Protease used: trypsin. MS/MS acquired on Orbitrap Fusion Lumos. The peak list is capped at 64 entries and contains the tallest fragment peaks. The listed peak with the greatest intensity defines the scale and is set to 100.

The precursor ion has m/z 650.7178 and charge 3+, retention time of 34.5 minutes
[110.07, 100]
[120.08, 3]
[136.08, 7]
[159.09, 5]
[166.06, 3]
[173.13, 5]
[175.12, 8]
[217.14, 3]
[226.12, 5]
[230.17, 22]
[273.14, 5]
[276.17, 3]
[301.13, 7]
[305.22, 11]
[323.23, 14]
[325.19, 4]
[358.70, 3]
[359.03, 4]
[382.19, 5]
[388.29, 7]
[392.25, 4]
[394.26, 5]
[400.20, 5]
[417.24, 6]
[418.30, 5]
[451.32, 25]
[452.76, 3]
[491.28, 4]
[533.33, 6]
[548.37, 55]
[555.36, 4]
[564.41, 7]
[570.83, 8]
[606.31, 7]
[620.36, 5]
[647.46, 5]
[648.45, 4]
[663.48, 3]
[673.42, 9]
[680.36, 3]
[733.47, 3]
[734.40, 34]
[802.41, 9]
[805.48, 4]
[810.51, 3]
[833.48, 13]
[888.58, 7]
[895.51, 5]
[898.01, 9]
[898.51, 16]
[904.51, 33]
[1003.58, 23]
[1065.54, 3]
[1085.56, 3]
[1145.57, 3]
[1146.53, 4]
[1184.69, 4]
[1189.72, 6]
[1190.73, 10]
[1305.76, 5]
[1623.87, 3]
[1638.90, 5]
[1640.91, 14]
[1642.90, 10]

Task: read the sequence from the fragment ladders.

The precursor ion at m/z 650.7178 carries charge 3+, so its neutral mass is 1949.132 Da.

y series, C-terminal residue first, counted from water plus a proton (19.018):
y1 451.32: +432.30 = K(+304.21)
y2 548.37: +97.05 = P
y4 810.51: +262.14 = a gap, perhaps V + Y
Mass difference, last y ion to MH+: 1139.63 = a gap that this step does not resolve

b ions read from the N-terminal end; the starting point is a proton (1.007):
b1 418.30: +417.29 = L/I with the terminal +304.21
b2 533.33: +115.03 = D
b3 620.36: +87.03 = S
b4 734.40: +114.04 = N
b5 833.48: +99.08 = V
b6 904.51: +71.03 = A
b7 1003.58: +99.07 = V

From b 1003.58, y 810.51 and the neutral mass: 137.06 = H

Sequence with mass gaps: [+304.2071]-LDSNVAVH[262.14]PK[+304.2071]. L is written for L/I.

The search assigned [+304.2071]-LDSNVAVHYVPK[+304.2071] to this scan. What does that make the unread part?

YV accounts for the 262.14 gap (calc. 262.132).
The peptide's calculated mass is 1949.123 Da.

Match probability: 0.99
Assigned peaks: y1 at 451.32, y2 at 548.37, y4 at 810.51, b1 at 418.30, b2 at 533.33, b3 at 620.36, b4 at 734.40, b5 at 833.48, b6 at 904.51, b7 at 1003.58, b8²⁺ at 570.83, a5 at 805.48, HY-CO internal at 273.14, HY internal at 301.13, VHY internal at 400.20, Imm-H at 110.07, Imm-Y at 136.08, cleaved tag at 305.22